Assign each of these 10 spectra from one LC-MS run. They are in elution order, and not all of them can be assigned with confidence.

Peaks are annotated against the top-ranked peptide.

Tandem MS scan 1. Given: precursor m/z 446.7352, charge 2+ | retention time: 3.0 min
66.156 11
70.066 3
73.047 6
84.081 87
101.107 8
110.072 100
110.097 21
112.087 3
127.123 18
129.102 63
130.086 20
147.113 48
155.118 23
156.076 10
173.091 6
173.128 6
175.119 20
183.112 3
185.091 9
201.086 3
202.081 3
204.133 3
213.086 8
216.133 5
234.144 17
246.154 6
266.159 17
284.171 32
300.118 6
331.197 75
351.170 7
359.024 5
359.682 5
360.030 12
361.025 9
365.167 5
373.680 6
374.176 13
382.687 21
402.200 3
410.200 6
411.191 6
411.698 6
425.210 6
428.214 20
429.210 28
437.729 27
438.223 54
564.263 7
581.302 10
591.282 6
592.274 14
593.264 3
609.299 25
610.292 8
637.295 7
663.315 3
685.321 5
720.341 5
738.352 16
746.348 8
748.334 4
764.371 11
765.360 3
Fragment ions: 147.113 = y1, 284.171 = y2, 738.352 = y6, 155.118 = b1, 609.299 = b5, 373.680 = b6++, 129.102 = y1-H2O, 130.086 = y1-NH3, 266.159 = y2-H2O, 720.341 = y6-H2O, 591.282 = b5-H2O, 592.274 = b5-NH3, 365.167 = b6-NH3++, 127.123 = a1, 581.302 = a5, 437.729 = precursor-H2O++, 438.223 = precursor-NH3++, 84.081 = imm(K-NH3), 101.107 = imm(K), 110.072 = imm(H)
Proposed sequence: [Delta:H(2)C(2)]-KTESHHK (prob. 85%)
Cleavages seen: 3 of 6

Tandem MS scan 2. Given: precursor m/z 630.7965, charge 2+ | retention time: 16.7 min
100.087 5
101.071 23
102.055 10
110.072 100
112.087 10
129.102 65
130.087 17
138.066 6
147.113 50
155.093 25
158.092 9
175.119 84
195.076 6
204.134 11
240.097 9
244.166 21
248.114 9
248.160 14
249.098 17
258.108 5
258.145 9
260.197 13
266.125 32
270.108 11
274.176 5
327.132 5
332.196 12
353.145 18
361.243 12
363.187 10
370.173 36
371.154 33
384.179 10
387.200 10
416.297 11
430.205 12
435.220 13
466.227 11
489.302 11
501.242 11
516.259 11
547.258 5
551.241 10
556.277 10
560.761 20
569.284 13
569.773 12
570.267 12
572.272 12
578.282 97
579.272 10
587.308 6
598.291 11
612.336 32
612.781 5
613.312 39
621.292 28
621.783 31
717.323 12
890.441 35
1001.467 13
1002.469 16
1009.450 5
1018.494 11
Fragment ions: 147.113 = y1, 204.134 = y2, 435.220 = y5, 258.108 = b2, 129.102 = y1-H2O, 130.087 = y1-NH3, 240.097 = b2-H2O, 101.071 = a1, 621.292 = precursor-H2O++, 621.783 = precursor-NH3++, 102.055 = imm(E), 110.072 = imm(H)
Proposed sequence: QETESLHGSSGK at M+1 (prob. 70%)

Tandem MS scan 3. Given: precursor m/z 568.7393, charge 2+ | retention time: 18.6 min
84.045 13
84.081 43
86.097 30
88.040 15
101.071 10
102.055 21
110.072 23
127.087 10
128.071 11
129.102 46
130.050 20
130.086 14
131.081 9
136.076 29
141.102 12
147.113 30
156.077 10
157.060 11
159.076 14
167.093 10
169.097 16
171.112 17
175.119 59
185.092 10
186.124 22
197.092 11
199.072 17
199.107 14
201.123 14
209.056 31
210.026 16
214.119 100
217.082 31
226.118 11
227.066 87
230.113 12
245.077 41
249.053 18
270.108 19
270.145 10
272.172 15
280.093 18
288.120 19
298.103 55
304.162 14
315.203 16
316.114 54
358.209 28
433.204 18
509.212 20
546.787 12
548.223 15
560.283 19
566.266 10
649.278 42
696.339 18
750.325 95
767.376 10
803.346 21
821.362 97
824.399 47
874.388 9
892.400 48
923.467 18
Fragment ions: 175.119 = y1, 304.162 = y2, 433.204 = y3, 649.278 = y5, 750.325 = y6, 821.362 = y7, 892.400 = y8, 245.077 = b2, 316.114 = b3, 803.346 = y7-H2O, 874.388 = y8-H2O, 227.066 = b2-H2O, 298.103 = b3-H2O, 130.050 = a1, 217.082 = a2, 288.120 = a3, 131.081 = internal SA-CO, 159.076 = internal SA, 230.113 = internal SAA, 84.045 = imm(E-H2O), 88.040 = imm(D), 102.055 = imm(E)
Proposed sequence: [Acetyl]-DSAATTDEER (prob. 85%)
Cleavages seen: 7 of 9

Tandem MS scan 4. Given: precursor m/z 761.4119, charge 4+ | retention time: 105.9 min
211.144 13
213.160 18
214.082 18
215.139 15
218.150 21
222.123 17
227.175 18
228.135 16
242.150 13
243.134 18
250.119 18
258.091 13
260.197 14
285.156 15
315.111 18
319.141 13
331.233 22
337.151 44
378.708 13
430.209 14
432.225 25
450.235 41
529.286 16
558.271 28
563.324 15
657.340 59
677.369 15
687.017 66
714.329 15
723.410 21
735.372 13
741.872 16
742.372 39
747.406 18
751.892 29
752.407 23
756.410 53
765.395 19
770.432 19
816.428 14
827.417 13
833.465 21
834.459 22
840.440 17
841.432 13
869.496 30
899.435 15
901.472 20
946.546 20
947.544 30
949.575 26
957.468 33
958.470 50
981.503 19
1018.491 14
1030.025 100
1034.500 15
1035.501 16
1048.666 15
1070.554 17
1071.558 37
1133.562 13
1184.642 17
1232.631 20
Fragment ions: 218.150 = y2, 331.233 = y3, 1232.631 = y11, 816.428 = y15++, 901.472 = y17++, 981.503 = y18++, 1030.025 = y19++, 687.017 = y19+++, 430.209 = b4, 558.271 = b5, 657.340 = b6, 756.410 = b7, 869.496 = b8, 315.111 = internal PC[Carbamidomethyl]G
Proposed sequence: VAC[Carbamidomethyl]VQVVIIPC[Carbamidomethyl]GITNALSEEDKEALIAK at M+2 (prob. 90%)
Cleavages seen: 12 of 27

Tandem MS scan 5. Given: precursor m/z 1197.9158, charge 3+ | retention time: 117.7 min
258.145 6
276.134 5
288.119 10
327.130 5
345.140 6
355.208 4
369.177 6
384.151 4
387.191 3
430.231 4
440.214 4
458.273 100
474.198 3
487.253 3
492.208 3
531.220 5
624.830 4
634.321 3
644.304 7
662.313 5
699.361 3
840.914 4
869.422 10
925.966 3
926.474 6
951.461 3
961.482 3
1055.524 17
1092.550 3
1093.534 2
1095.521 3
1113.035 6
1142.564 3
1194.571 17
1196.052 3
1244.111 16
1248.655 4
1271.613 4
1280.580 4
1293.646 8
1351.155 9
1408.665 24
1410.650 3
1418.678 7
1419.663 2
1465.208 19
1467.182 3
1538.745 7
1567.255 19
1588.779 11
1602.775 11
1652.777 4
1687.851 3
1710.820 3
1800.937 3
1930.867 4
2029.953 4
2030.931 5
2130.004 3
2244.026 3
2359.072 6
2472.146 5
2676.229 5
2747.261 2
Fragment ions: 458.273 = y4, 1092.550 = y9, 1248.655 = y10, 624.830 = y10++, 840.914 = y14++, 869.422 = y15++, 925.966 = y16++, 961.482 = y17++, 1055.524 = y19++, 1113.035 = y20++, 1194.571 = y21++, 1244.111 = y22++, 1293.646 = y23++, 1351.155 = y24++, 1408.665 = y25++, 1465.208 = y26++, 1538.745 = y27++, 1602.775 = y29++, 1710.820 = y31++, 258.145 = b3, 387.191 = b4, 662.313 = b7, 369.177 = b4-H2O, 440.214 = b5-H2O, 644.304 = b7-H2O, 634.321 = a7, 276.134 = internal FQ, 288.119 = internal SEA, 345.140 = internal SEAG, 926.474 = y16++ isotope
Proposed sequence: GISEAGFLDDVVYDSTALGPGYDRPFQFDPSVR at M+1 (prob. 99%)
Cleavages seen: 19 of 32

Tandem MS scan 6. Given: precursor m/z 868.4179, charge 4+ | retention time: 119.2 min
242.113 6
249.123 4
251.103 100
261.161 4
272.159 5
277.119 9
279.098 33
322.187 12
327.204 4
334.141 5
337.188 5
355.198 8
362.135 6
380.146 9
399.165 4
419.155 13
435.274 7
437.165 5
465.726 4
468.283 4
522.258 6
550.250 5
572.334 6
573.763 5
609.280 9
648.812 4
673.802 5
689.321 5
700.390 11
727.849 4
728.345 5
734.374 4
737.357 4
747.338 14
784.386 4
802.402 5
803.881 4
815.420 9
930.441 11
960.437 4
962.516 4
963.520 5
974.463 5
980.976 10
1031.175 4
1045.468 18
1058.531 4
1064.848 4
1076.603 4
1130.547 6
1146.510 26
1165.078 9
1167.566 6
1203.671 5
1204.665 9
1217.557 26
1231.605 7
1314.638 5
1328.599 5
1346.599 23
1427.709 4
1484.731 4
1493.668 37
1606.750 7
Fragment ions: 322.187 = y2, 435.274 = y3, 572.334 = y4, 700.390 = y5, 815.420 = y6, 930.441 = y7, 465.726 = y7++, 1045.468 = y8, 1146.510 = y9, 573.763 = y9++, 1217.557 = y10, 609.280 = y10++, 1346.599 = y11, 673.802 = y11++, 1493.668 = y12, 747.338 = y12++, 980.976 = y17++, 1165.078 = y21++, 279.098 = b2, 380.146 = b3, 437.165 = b4, 550.250 = b5, 1606.750 = b14, 803.881 = b14++, 1328.599 = y11-H2O, 362.135 = b3-H2O, 419.155 = b4-H2O, 251.103 = a2, 522.258 = a5, 242.113 = internal PGS, 249.123 = internal FE-CO, 261.161 = internal LF, 272.159 = internal TGL, 277.119 = internal FE, 355.198 = internal PGSL, 468.283 = internal PGSLI
Proposed sequence: DYTGLFFC[Carbamidomethyl]HPLSAPGSLIFEATDDDQHLFR at M+1 (prob. 99%)
Cleavages seen: 18 of 29

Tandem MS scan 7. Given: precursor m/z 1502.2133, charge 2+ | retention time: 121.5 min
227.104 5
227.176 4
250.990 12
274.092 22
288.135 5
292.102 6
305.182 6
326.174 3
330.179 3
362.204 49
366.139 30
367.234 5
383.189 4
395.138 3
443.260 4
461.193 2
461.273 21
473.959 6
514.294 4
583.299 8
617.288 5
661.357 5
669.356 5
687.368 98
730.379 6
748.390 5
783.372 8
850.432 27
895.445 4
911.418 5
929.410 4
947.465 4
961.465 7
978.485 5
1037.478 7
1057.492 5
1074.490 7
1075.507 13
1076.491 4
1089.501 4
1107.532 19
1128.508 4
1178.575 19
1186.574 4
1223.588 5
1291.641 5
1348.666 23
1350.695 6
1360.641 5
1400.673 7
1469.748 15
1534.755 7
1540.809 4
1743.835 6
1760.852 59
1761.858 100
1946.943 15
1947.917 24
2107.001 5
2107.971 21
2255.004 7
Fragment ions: 305.182 = y3, 362.204 = y4, 687.368 = y7, 850.432 = y8, 978.485 = y9, 1107.532 = y10, 1178.575 = y11, 1291.641 = y12, 1348.666 = y13, 1534.755 = y14, 1760.852 = y16, 1946.943 = y17, 227.176 = b2, 461.273 = b4, 661.357 = b6, 748.390 = b7, 895.445 = b8, 669.356 = y7-H2O, 961.465 = y9-NH3, 1743.835 = y16-NH3, 443.260 = b4-H2O, 730.379 = b7-H2O, 1037.478 = b9-H2O, 227.104 = internal PE, 395.138 = internal SFC[Carbamidomethyl], 1761.858 = y16 isotope
Proposed sequence: LLFSAESFC[Carbamidomethyl]WPEWGLAEQYPEVGTGK at M+2 (prob. 99%)
Cleavages seen: 17 of 25

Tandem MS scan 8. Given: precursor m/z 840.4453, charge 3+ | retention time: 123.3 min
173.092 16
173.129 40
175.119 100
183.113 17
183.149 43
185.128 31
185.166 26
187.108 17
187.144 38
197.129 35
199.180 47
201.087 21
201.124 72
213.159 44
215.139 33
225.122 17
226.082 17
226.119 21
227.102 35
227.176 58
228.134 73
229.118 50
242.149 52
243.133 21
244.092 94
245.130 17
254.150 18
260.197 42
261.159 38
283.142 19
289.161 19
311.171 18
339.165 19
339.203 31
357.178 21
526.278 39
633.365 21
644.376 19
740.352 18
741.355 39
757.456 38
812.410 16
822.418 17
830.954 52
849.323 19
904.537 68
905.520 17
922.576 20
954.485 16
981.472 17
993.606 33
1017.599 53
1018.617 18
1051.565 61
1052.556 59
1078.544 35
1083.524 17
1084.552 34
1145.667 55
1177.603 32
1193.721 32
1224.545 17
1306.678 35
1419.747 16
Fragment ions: 175.119 = y1, 289.161 = y2, 644.376 = y5, 757.456 = y6, 1145.667 = y9, 185.128 = b2, 849.323 = b7
Proposed sequence: IANQC[Carbamidomethyl]M[Oxidation]DPSLQVQLFIEILNR at M+1 (prob. 85%)
Cleavages seen: 7 of 20

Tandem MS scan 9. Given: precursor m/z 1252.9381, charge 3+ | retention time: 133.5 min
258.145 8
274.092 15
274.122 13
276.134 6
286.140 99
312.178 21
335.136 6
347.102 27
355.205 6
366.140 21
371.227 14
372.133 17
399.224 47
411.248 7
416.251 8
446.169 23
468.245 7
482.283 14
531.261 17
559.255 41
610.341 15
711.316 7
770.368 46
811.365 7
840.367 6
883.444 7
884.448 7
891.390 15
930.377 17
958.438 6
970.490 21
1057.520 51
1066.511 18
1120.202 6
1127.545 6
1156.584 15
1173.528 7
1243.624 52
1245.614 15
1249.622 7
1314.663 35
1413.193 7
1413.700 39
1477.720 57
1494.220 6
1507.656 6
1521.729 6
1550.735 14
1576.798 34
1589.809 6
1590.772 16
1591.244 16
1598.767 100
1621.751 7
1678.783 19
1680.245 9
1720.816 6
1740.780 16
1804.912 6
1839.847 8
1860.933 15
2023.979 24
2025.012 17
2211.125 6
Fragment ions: 312.178 = y2, 411.248 = y3, 482.283 = y4, 610.341 = y6, 770.368 = y7, 883.444 = y8, 970.490 = y9, 1057.520 = y10, 1156.584 = y11, 1243.624 = y12, 1314.663 = y13, 1477.720 = y14, 1576.798 = y15, 1860.933 = y18, 2023.979 = y19, 1413.193 = y26++, 1521.729 = y28++, 1598.767 = y30++, 1678.783 = y31++, 286.140 = b3, 399.224 = b4, 559.255 = b5, 930.377 = b9, 258.145 = a3, 371.227 = a4, 531.261 = a5, 274.122 = internal LC[Carbamidomethyl], 335.136 = internal YGN, 372.133 = internal C[Carbamidomethyl]PGG, 884.448 = y8 isotope, 1413.700 = y26++ isotope
Proposed sequence: ADVLC[Carbamidomethyl]PGGC[Carbamidomethyl]PLEEFSVYGNIVYASVSSIC[Carbamidomethyl]GAAVHR at M+2 (prob. 99%)
Cleavages seen: 20 of 34

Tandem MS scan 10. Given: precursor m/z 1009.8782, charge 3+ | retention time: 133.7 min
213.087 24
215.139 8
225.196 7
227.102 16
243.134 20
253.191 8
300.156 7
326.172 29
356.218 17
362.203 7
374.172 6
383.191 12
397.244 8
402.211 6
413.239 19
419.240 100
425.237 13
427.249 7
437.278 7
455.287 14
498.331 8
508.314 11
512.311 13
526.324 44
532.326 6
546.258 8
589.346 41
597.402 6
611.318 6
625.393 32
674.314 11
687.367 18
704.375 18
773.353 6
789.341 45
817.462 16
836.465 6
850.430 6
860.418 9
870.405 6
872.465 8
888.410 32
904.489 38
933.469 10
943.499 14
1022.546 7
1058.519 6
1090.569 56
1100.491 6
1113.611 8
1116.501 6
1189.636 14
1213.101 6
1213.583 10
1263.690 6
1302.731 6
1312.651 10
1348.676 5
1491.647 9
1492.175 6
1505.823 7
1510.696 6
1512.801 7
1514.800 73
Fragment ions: 419.240 = y3, 532.326 = y4, 589.346 = y5, 704.375 = y6, 817.462 = y7, 904.489 = y8, 1090.569 = y9, 1189.636 = y10, 1302.731 = y11, 1514.800 = y13, 243.134 = b2, 356.218 = b3, 455.287 = b4, 526.324 = b5, 625.393 = b6, 1512.801 = b14, 402.211 = y3-NH3, 437.278 = b4-H2O, 508.314 = b5-H2O, 215.139 = a2, 498.331 = a5, 597.402 = a6, 213.087 = internal PD, 326.172 = internal PDL, 383.191 = internal PVGE, 425.237 = internal VPDL, 546.258 = internal PVGEY, 611.318 = internal PDLVW, 674.314 = internal PVGEYQ
Proposed sequence: ELLVAVPVGEYQDVPDLVWSLDGIPFR at M+1 (prob. 98%)
Cleavages seen: 15 of 26

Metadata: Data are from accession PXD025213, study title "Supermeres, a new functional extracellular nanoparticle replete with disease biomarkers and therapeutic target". Sample from Homo sapiens. Proteins were subjected to digestion with trypsin. Instrument: Q Exactive Plus; fragmentation: HCD.